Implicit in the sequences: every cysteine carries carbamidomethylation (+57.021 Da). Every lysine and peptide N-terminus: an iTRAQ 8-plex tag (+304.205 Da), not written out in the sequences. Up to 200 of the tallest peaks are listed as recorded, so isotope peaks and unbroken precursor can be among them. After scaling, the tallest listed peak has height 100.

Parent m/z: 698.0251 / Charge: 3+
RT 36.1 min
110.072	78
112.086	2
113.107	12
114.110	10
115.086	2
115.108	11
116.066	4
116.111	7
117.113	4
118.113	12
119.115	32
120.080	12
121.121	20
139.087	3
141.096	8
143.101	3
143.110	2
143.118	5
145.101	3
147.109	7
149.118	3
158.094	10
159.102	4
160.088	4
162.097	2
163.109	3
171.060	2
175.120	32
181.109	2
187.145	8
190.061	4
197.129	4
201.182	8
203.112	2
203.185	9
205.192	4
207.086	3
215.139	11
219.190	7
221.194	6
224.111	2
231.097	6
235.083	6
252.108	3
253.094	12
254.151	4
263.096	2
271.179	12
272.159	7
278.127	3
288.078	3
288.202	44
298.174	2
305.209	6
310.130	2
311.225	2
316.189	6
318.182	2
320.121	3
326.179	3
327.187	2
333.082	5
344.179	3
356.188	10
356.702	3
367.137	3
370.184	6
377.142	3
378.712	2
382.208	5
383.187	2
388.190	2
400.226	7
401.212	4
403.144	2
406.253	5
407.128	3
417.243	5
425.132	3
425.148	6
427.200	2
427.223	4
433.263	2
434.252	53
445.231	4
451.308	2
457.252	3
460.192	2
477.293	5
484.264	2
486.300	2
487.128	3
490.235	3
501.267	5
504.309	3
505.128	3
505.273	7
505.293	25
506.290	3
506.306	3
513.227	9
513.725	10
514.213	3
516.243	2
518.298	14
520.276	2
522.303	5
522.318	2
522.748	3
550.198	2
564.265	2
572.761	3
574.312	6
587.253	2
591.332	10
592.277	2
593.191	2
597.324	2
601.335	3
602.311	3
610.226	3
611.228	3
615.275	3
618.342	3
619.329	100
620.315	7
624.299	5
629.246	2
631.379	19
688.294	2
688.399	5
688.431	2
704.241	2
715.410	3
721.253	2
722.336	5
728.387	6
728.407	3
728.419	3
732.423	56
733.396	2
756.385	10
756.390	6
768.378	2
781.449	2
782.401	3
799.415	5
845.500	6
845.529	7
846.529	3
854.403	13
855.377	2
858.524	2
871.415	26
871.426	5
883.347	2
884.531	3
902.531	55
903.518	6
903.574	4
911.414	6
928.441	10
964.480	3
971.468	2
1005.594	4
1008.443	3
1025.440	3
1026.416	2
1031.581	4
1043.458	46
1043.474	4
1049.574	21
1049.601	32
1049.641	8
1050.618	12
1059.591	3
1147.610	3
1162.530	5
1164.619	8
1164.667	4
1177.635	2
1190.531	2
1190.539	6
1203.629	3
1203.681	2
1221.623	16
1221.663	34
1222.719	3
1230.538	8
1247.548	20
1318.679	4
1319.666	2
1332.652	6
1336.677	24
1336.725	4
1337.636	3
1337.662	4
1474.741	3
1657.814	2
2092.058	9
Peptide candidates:
- EANHDGDFGITLTELR | 99%
Modifications: only the fixed ones
Formula: C83[13C]7H142N25[15N]O31
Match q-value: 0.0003
Protein: Plasma membrane calcium-transporting ATPase 1 (Atp2b1, G5E829)
Observed mass: 2091.053 Da
Ion assignments: 619.33 = b3, 110.07 = immonium H, 732.42 = y6, 902.53 = y8, 434.25 = b1, 288.20 = y2, 1221.66 = y11, 175.12 = y1, 119.12 = reporter ion, 1049.60 = y9, 505.29 = b2, 1336.68 = y12, 121.12 = reporter ion, 1247.55 = b9, 631.38 = y5, 518.30 = y4, 854.40 = b5-NH3, 271.18 = y2-NH3, 253.09 = internal-HD, 113.11 = reporter ion, 118.11 = reporter ion, 215.14 = internal-IT, 115.11 = reporter ion, 513.73 = b7-NH3^2+, 158.09 = y1-NH3, 928.44 = b6, 114.11 = reporter ion, 591.33 = a3, 513.23 = b7-H2O^2+, 2092.06 = p, 187.15 = internal-IT-CO, 1164.62 = y10, 1230.54 = b9-NH3, 116.11 = reporter ion, 400.23 = y3-NH3, 272.16 = internal-GIT, 574.31 = y10-NH3^2+, 231.10 = internal-TE, 370.18 = b4-NH3^2+, 756.39 = b4, 316.19 = y5^2+, 1190.54 = b8, 845.50 = y7, 911.41 = b6-NH3, 417.24 = y3, 477.29 = a2, 406.25 = a1, 722.34 = b11-H2O^2+, 501.27 = y4-NH3, 871.43 = b5, 254.15 = internal-GIT-H2O, 1043.47 = b7, 1031.58 = y9-H2O, 197.13 = internal-IT-H2O, 117.11 = reporter ion, 445.23 = internal-TLTE, 1318.68 = y12-H2O, 344.18 = internal-LTE, 602.31 = b3-NH3, 615.28 = b9-H2O^2+, 1025.44 = b7-H2O, 252.11 = internal-NH, 1203.63 = y11-H2O, 377.14 = internal-GDFG, 320.12 = internal-GDF, 1147.61 = y10-NH3, 715.41 = y6-NH3, 367.14 = internal-NHD, 884.53 = y8-H2O, 601.34 = b3-H2O, 427.20 = b5-H2O^2+, 1657.81 = b13-H2O, 587.25 = b8-NH3^2+, 112.09 = immonium R-NH3, 1319.67 = y12-NH3, 318.18 = internal-FGI

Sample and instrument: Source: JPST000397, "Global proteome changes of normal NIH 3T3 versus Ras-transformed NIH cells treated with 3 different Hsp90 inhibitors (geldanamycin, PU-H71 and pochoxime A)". The sample material stems from Mus musculus. Cell pellets after 24 h inhibitor or DMSO treatment; tryptic digestion, iTRAQ 8-plex labelling, peptide fractionation, LC-MS/MS on TripleTOF 5600, quantification with ProteinPilot. The protein sample was treated with trypsin for digestion. Recorded on TripleTOF 5600.